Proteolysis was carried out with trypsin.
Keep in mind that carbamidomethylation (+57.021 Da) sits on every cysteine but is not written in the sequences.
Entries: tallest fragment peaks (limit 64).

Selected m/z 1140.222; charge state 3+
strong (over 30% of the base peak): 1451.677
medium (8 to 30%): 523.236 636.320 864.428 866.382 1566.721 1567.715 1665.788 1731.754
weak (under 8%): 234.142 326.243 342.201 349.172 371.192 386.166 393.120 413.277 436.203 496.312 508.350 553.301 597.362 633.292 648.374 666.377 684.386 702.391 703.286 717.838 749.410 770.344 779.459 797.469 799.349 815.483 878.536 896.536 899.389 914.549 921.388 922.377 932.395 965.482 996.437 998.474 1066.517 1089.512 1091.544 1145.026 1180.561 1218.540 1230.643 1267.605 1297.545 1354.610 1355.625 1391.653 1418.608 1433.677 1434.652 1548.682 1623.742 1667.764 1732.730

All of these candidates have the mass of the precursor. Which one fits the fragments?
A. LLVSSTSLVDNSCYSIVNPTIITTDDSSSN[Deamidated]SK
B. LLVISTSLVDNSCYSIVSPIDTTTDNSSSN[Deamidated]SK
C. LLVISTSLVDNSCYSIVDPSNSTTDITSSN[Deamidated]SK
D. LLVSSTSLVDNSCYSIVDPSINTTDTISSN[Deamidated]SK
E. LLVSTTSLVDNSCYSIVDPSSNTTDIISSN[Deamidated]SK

E
Matched b and y ions by option: 6 for A, 5 for B, 5 for C, 7 for D and 21 for E.

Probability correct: 99%
Fragment matches: y2 at 234.14 | b3 at 326.24 | int DII at 342.20 | y3 at 349.17 | int PSSN at 386.17 | b4 at 413.28 | y4 at 436.20 | b5-H2O at 496.31 | y5 at 523.24 | b6-H2O at 597.36 | y6 at 636.32 | b7-H2O at 684.39 | b7 at 702.39 | y14-NH3(2+) at 717.84 | y7 at 749.41 | b8-H2O at 797.47 | b8 at 815.48 | y8 at 864.43 | b9-H2O at 896.54 | b9 at 914.55 | y9 at 965.48 | y10 at 1066.52 | y11 at 1180.56 | b12 at 1230.64 | y12 at 1267.61 | y13 at 1354.61 | y13 M+1 at 1355.63 | y14-H2O at 1433.68 | y14-NH3 at 1434.65 | y14 at 1451.68 | y15-H2O at 1548.68 | y15 at 1566.72 | y15 M+1 at 1567.72 | b15-NH3 at 1623.74 | y16 at 1665.79